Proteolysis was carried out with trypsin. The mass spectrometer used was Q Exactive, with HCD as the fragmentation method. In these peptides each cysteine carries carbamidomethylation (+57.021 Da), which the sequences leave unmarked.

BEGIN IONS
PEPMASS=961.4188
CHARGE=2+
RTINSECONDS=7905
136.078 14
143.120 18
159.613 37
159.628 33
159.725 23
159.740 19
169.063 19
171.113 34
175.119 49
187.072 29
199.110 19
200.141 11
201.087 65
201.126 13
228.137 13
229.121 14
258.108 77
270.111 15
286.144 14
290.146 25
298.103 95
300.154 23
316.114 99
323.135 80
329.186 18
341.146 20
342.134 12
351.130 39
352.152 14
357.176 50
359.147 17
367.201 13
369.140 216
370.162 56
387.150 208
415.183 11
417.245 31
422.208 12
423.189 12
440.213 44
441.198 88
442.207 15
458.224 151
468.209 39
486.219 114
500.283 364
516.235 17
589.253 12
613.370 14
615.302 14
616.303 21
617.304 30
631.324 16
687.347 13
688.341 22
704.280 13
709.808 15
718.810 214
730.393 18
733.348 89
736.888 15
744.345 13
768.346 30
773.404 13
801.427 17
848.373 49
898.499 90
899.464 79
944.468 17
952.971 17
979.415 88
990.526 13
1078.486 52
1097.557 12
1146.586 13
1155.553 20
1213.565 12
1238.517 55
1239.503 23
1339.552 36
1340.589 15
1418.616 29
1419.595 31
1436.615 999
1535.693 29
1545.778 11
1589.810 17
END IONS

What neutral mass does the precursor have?
1920.823 Da, calculated as (m/z − 1.00728) × 2.

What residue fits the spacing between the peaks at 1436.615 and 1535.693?
Measured gap 99.078 versus residue mass 99.068: a match to valine (V).

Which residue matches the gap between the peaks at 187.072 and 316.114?
The interval measures 129.042 and matches glutamate (E), residue mass 129.043.

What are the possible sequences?
EGEAVPTCVMDSNDLER
ID confidence: 99%

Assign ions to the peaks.
b2-H2O at 169.063 | AV internal at 171.113 | y1 at 175.119 | b2 at 187.072 | EA internal at 201.087 | GEA internal at 258.108 | b3-H2O at 298.103 | EAV internal at 300.154 | b3 at 316.114 | GEAV internal at 357.176 | b4-H2O at 369.140 | b4 at 387.150 | y3 at 417.245 | a5 at 458.224 | b5-H2O at 468.209 | b5 at 486.219 | y12-H2O++ at 709.808 | y12++ at 718.810 | y6 at 733.348 | y13++ at 768.346 | y7 at 848.373 | y8 at 979.415 | y9 at 1078.486 | y10 at 1238.517 | y11 at 1339.552 | y12-H2O at 1418.616 | y12-NH3 at 1419.595 | y12 at 1436.615 | y13 at 1535.693

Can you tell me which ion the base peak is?
Assignment for m/z 1436.615: y12, i.e. the last 12 residues (PTCVMDSNDLER), charge 1+.

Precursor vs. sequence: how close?
Calculated m/z 961.4169 implies an error of +1.9 ppm.

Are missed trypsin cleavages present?
It has none.

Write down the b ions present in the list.
b2, b3, b4 and b5.